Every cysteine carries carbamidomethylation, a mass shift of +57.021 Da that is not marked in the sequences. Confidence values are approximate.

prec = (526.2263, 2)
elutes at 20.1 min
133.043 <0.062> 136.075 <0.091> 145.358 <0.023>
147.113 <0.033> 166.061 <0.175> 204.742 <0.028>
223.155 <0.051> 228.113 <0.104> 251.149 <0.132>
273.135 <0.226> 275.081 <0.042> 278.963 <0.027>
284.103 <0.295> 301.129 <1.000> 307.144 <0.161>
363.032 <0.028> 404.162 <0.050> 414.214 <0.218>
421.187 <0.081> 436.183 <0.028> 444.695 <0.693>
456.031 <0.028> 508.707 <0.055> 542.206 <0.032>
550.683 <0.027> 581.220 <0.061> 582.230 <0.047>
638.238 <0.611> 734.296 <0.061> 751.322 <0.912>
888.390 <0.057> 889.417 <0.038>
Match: YHLGCNCK
Est. probability: 0.99
Could also be: none close
Modifications: only the fixed ones | Calculated mass: 1050.4375 Da | Error: +0.5 ppm | Intensity explained: 83% | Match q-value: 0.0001 | Protein: Metalloproteinase inhibitor 3 (Timp3, P39876) | Species: Mus musculus | Observed mass: 1050.438 Da
What each peak is:
y1: 147.113
y2: 307.144
y3: 421.187
y4: 581.220
y5: 638.238
y6: 751.322
y7: 888.390
y7(2+): 444.695
b2: 301.129
b3: 414.214
y3-NH3: 404.162
y6-NH3: 734.296
y7-NH3(2+): 436.183
a2: 273.135
HL-CO internal: 223.155
HL internal: 251.149
CN internal: 275.081
imm C(cam): 133.043
imm Y: 136.075

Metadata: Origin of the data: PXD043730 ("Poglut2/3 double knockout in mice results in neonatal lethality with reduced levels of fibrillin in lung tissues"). The specimen is from Mus musculus. Enzyme used for proteolysis: trypsin. Fragmentation by HCD; spectra measured on Q Exactive.